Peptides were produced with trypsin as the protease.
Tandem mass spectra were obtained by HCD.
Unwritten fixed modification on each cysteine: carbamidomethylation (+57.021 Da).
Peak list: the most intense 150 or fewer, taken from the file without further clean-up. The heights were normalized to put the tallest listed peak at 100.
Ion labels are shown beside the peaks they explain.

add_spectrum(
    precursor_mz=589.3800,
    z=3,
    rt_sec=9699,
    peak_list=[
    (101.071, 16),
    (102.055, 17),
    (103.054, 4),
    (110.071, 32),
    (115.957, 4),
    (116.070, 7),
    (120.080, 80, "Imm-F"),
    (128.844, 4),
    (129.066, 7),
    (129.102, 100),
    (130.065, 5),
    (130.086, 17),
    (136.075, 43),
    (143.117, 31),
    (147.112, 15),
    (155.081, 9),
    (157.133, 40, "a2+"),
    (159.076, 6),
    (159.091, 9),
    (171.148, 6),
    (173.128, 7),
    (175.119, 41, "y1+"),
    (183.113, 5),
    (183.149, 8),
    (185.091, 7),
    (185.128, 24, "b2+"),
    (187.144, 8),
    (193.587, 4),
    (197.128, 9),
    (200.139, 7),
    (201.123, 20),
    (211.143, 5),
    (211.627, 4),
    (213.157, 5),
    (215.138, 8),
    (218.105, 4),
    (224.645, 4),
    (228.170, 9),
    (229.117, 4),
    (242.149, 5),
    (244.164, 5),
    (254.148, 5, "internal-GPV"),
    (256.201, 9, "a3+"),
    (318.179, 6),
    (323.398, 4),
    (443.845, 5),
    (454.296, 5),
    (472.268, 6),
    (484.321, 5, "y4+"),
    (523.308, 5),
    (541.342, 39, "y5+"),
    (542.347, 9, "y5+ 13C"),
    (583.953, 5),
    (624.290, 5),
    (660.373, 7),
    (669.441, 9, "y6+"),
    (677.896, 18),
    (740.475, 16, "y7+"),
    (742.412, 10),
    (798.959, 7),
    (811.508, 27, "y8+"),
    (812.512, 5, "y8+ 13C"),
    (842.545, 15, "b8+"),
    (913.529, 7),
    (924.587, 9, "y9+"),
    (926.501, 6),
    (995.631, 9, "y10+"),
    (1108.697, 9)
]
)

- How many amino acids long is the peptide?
  It has 17 residues.

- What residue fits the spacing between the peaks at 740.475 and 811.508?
  A residue mass of 71.037, that of alanine (A), matches the observed gap of 71.033.

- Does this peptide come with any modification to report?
  Negative.

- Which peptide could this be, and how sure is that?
  AIVKVFLALAAKGPVLR, 90%

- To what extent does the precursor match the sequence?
  That is an error of -9.1 ppm, since the calculated m/z is 589.3853.